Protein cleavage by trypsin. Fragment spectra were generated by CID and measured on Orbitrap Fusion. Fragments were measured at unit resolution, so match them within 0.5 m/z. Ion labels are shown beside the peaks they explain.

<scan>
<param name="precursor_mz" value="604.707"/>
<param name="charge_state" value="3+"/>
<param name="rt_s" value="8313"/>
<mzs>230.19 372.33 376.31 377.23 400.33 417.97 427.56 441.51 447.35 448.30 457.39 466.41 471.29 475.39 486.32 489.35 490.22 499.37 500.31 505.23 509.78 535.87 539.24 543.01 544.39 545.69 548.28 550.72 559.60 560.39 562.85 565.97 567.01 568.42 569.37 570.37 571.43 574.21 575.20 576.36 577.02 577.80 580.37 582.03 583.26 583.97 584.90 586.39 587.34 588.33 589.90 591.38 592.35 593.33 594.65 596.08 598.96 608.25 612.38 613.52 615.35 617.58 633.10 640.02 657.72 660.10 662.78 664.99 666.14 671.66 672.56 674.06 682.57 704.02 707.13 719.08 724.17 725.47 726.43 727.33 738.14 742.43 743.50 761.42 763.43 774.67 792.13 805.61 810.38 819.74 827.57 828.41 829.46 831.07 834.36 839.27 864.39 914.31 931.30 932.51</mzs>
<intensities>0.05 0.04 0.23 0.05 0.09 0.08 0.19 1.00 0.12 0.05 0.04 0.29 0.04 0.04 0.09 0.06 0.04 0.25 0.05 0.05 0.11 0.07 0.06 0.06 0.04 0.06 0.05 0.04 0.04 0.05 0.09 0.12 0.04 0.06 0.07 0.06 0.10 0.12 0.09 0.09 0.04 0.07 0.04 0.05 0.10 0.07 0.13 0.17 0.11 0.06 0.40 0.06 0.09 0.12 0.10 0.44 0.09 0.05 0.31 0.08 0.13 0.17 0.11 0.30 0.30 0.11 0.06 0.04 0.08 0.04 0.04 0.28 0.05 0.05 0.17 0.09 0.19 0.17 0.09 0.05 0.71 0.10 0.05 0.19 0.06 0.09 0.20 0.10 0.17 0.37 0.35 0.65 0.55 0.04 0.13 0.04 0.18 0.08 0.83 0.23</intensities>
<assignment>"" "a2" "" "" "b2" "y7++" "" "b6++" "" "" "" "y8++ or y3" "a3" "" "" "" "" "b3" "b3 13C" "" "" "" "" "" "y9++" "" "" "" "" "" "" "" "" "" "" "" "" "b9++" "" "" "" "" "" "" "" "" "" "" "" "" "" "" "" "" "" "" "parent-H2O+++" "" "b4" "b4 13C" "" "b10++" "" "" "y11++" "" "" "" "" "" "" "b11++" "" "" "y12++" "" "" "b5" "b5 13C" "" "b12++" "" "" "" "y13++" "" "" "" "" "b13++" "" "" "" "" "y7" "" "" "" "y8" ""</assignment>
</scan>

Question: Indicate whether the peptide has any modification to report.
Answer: Yes, modified as follows: a TMT 6/10/11-plex tag on the N-terminus.

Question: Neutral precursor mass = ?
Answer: Computed: 1811.099 Da. Method: (m/z − 1.00728) × 3.

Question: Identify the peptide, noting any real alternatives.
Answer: [TMT6plex]-GLVLLRPPASLQYR, secure

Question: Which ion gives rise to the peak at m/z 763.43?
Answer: m/z 763.43 is assigned as y13++, that is, the last 13 residues (LVLLRPPASLQYR), charge 2+.

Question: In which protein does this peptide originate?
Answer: Ribonucleases P/MRP protein subunit POP1 (POP1, Q99575), residues 1003 to 1016.

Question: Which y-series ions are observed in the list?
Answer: y7, y8, y9, y11, y12 and y13.